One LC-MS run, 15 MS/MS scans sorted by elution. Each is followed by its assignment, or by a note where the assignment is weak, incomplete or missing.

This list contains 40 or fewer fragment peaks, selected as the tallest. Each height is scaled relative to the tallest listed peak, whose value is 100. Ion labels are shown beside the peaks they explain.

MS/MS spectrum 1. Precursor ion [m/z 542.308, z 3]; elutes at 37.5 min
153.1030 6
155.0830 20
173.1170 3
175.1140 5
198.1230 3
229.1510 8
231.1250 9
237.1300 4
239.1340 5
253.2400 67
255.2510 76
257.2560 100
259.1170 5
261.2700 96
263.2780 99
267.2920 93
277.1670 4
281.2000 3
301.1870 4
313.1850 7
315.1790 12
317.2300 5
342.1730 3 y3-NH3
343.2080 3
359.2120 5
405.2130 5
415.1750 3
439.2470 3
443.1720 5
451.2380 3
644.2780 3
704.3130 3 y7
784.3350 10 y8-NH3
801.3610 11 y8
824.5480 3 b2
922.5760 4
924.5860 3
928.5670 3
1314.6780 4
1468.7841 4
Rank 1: [+304.2071]-SK[+304.2071]PGAGC[+57.0215]PSR
Confidence: tentative, 55%
Other possibilities: another sequence or form, tentative, 45%

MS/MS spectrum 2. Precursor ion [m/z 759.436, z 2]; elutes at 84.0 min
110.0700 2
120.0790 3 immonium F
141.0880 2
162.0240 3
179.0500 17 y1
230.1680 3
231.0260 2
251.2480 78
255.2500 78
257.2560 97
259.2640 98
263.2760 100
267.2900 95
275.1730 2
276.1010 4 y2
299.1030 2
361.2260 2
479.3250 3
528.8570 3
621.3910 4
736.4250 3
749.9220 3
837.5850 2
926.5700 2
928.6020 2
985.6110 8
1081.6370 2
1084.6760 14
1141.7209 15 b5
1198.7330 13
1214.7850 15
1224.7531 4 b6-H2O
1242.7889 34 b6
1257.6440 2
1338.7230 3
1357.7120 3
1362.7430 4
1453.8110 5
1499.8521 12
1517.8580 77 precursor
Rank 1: [+304.2071]-K[+304.2071]TFVGTPC[+57.0215]
Confidence: doubtful, 35%
Other possibilities: another sequence or form, leaning, 65%

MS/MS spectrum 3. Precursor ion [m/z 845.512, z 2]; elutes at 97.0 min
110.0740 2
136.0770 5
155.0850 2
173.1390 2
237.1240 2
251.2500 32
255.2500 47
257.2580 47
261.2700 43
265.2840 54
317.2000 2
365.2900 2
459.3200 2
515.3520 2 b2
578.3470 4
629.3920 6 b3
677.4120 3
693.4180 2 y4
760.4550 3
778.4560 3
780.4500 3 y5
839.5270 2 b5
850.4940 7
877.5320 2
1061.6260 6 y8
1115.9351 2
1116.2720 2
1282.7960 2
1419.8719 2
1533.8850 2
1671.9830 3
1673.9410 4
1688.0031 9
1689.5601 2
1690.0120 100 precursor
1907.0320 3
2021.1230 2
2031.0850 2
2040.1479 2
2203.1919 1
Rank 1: [+304.2071]-PLNPLASGQGK[+304.2071]
Confidence: leaning, 80%
Other possibilities: another sequence or form, doubtful, 20%

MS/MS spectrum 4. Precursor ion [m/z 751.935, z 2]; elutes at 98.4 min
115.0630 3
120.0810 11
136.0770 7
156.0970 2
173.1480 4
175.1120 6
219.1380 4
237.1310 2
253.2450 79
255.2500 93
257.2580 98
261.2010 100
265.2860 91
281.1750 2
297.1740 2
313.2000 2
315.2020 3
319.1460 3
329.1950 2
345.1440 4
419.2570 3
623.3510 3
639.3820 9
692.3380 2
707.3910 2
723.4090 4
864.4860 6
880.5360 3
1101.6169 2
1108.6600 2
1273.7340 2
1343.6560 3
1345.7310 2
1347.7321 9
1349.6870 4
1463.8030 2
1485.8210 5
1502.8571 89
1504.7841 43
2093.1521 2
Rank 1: no confident match

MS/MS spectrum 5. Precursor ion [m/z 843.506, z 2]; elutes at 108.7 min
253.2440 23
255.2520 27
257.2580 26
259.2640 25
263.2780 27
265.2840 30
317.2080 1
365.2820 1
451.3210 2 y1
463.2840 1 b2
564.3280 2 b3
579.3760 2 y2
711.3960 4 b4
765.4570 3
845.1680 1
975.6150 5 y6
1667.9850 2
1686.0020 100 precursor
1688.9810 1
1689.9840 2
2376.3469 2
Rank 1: [+304.2071]-SATFPLSVQK[+304.2071]
Confidence: fairly confident, 90%
Bonds covered: 5 of 9

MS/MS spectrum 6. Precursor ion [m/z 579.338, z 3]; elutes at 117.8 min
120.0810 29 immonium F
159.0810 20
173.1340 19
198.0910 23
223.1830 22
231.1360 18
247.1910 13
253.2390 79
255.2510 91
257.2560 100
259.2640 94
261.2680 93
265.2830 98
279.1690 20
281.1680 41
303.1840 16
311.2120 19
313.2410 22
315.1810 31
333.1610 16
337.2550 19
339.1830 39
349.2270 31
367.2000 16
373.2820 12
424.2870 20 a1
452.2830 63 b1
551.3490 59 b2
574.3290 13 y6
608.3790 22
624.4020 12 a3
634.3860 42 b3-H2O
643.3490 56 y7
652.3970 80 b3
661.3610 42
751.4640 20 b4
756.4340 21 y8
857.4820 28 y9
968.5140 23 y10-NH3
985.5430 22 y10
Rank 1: [+304.2071]-FVTVQTIS[-18.0106]GTGALR
Confidence: leaning, 75%
Other possibilities: [+304.2071]-FVTVQT[-18.0106]ISGTGALR, doubtful, 10%; another sequence or form, doubtful, 15%

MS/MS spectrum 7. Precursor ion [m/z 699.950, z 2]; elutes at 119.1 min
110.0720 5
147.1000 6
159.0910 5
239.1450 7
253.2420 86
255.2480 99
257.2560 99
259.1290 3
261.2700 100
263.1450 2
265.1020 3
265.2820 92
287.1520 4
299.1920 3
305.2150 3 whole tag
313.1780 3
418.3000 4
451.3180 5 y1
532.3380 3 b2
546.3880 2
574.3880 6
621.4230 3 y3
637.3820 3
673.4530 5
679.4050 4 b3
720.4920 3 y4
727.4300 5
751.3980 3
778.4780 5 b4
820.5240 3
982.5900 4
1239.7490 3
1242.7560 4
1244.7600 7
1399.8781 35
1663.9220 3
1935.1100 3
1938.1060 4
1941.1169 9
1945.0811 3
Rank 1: [+304.2071]-NIFVIGK[+304.2071]
Confidence: tentative, 45%
Other possibilities: another sequence or form, tentative, 55%

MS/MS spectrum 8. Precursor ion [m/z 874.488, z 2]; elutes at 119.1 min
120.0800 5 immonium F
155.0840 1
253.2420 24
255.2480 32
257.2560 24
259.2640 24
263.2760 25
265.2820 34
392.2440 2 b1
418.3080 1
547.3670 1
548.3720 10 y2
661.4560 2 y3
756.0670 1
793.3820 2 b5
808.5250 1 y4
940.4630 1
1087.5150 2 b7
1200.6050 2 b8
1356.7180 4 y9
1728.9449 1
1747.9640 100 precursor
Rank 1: [+304.2071]-SPGSC[+57.0215]FFLPK[+304.2071]
Confidence: fairly confident, 90%
Bonds covered: 5 of 9

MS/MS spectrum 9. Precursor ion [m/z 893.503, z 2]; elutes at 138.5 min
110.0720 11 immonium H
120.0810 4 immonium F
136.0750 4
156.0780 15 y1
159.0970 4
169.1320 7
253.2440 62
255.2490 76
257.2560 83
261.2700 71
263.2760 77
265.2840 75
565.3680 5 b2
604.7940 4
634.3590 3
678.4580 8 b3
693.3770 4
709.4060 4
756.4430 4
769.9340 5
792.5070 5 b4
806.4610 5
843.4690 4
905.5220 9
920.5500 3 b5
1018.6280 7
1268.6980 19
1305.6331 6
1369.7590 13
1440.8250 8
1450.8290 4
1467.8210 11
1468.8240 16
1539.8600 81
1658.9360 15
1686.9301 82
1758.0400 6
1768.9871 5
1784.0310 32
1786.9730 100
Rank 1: [+304.2071]-FLLNQQIC[+57.0215]PVLH
Confidence: tentative, 50%
Other possibilities: another sequence or form, tentative, 50%

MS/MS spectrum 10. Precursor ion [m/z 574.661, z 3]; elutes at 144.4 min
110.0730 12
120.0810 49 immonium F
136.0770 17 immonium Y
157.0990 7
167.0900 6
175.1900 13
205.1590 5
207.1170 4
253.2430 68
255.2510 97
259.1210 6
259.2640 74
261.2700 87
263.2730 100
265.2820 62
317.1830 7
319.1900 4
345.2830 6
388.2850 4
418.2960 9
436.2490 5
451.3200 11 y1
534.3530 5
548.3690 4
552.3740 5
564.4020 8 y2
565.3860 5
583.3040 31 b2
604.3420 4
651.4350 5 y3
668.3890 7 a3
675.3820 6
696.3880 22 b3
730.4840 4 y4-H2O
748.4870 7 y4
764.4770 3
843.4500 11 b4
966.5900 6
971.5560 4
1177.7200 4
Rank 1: [+304.2071]-YDLFMPSLK[+304.2071]
Confidence: confident, 99%
Bonds covered: 7 of 8

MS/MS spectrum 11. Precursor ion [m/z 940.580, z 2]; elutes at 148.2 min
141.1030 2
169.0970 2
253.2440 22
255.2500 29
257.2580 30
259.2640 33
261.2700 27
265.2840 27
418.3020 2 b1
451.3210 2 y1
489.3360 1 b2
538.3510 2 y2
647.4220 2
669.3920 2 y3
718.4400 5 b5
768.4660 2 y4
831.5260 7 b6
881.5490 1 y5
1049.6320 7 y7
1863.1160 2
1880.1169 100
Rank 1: [+304.2071]-LAASALPALVMSK[+304.2071]
Confidence: fairly confident, 90%
Bonds covered: 9 of 12

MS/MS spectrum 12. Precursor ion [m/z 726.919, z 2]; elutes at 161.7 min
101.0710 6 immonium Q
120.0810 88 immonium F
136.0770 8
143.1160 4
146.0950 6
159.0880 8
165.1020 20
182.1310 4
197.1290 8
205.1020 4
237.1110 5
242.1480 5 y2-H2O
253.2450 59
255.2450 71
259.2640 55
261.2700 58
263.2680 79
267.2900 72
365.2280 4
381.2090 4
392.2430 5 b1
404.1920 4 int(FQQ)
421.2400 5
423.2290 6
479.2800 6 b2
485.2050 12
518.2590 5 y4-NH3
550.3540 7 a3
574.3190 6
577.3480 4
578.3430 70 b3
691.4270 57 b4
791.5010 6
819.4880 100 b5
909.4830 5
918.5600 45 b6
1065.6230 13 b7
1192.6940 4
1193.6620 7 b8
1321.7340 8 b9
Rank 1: [+304.2071]-SSVIQVFQQL
Confidence: confident, 99%
Bonds covered: 9 of 9

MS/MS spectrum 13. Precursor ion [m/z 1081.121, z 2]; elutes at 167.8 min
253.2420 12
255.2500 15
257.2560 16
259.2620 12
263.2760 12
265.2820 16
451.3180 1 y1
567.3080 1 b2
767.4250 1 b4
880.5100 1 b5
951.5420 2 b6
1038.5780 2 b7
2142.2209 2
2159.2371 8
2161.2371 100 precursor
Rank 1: [+304.2071]-FDSLLASPVAEYLK[+304.2071]
Confidence: fairly confident, 90%
Bonds covered: 6 of 13

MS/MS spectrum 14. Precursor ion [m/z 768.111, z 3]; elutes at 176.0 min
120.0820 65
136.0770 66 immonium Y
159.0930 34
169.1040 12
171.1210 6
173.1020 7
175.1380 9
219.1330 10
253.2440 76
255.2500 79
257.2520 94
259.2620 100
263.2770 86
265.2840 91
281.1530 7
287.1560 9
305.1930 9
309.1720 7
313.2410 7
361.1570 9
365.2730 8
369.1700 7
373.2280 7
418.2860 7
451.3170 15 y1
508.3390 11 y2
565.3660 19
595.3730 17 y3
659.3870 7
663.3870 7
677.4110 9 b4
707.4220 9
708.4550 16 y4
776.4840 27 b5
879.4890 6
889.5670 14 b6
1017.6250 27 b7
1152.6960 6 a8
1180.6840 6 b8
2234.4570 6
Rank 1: [+304.2071]-ALSTVLQYAEDVLSGK[+304.2071]
Confidence: confident, 99%
Bonds covered: 9 of 15

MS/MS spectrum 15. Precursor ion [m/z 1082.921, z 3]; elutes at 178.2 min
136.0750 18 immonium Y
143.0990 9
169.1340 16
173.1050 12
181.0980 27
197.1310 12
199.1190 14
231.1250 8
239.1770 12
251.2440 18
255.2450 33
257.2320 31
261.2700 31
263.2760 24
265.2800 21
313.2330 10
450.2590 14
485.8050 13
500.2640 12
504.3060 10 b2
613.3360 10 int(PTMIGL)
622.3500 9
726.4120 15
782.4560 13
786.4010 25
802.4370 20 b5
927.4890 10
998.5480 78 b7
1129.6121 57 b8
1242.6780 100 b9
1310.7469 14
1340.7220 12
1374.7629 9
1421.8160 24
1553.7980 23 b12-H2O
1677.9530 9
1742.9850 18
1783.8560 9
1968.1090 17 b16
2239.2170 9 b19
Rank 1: [+304.2071]-AQPSNPVMLPTMIGLLAEAGVQLLSYQT
Confidence: fairly confident, 90%
Bonds covered: 7 of 27

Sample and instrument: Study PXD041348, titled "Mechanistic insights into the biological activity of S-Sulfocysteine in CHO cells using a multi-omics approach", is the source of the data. The sample derives from Cricetulus griseus. The study examines how S-sulfocysteine, a cysteine derivative used in feeds, is taken up and metabolized by antibody-producing CHO-K1 GS cells during a fed-batch process. Cells fed cysteine or S-sulfocysteine were sampled over culture days for metabolomics and TMT-based proteomics. These runs are high-pH fractions of one TMT-multiplexed day-10 proteome sample. Sample details: run type: fraction series; strain: CHO-K1 GS; material: cells; extract: tryptic peptides, high pH reversed-phase fraction; fraction: fraction 4. Protease for the digest: trypsin. Tandem mass spectra were obtained on timsTOF Pro.